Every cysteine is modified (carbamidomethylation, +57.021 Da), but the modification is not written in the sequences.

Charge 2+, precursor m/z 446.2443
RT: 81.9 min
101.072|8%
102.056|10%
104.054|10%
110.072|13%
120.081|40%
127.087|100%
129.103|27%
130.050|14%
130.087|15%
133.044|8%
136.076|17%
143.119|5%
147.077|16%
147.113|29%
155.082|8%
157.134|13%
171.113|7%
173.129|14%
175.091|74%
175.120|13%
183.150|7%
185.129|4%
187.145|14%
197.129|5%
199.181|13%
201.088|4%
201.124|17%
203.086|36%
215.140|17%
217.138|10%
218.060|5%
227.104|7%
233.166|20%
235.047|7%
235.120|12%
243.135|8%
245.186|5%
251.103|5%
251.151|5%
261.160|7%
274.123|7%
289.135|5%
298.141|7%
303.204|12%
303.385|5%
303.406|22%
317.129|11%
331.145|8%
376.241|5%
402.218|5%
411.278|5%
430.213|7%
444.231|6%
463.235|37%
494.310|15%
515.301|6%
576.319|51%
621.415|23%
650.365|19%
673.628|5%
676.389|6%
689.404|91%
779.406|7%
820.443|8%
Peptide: AMLLCGVK
Reliability: 99%
PTMs: only the fixed ones
Molecular formula: C38H70N10O10S2
Precursor mass error: +2.5 ppm
Explained intensity: 42%
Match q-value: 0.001
Species: Drosophila melanogaster
Explained peaks:
104.054 → immonium M
129.103 → y1-H2O
130.087 → y1-NH3
133.044 → immonium C(cam)
147.113 → y1
175.091 → a2
203.086 → b2
303.204 → y3
317.129 → CGV internal
331.145 → LCG internal
430.213 → LCGV internal
444.231 → LLCG internal
463.235 → y4
576.319 → y5
689.404 → y6
820.443 → y7

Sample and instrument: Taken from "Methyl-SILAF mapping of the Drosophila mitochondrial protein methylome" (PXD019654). Sample organism: Drosophila melanogaster. Digested with trypsin. The peptide ions were fragmented by HCD.